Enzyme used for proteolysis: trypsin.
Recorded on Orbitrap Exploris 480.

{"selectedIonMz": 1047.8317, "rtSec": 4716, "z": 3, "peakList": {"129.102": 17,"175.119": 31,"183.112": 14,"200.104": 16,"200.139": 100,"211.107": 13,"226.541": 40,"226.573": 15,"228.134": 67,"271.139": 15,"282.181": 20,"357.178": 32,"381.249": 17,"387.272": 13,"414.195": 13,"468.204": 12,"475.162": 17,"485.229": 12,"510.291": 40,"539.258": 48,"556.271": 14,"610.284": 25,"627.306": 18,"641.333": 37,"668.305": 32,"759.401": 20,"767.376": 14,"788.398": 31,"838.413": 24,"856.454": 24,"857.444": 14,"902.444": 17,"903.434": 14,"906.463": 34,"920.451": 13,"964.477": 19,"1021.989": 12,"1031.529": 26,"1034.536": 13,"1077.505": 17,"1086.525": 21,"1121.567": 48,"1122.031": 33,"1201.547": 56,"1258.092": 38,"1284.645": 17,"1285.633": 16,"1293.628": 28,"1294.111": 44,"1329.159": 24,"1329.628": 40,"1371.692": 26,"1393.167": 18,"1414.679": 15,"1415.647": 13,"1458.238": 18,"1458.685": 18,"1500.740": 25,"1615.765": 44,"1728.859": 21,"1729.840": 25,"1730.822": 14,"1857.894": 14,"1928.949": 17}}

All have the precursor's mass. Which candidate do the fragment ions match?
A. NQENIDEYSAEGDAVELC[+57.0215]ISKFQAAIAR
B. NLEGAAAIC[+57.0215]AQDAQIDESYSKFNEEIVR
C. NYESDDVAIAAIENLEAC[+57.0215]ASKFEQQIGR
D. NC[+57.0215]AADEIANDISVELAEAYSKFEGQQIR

B - NLEGAAAIC[+57.0215]AQDAQIDESYSKFNEEIVR. Matched b and y fragment ions: 1 for A, 21 for B, 1 for C and 2 for D.

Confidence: almost certain, 99%
Fragment annotation: 175.119 [y1], 387.272 [y3], 759.401 [y6], 906.463 [y7], 1284.645 [y10], 1371.692 [y11], 1500.740 [y12], 1615.765 [y13], 1728.859 [y14], 964.477 [y16++], 1021.989 [y17++], 1201.547 [y20++], 1258.092 [y21++], 1293.628 [y22++], 1393.167 [y25++], 228.134 [b2], 357.178 [b3], 414.195 [b4], 485.229 [b5], 556.271 [b6], 627.306 [b7], 920.451 [y15-NH3++], 1077.505 [y18-NH3++], 211.107 [b2-NH3], 468.204 [b5-NH3], 610.284 [b7-NH3], 200.139 [a2], 200.104 [internal AQ], 271.139 [internal GAAA], 475.162 [internal C[+57.0215]AQD]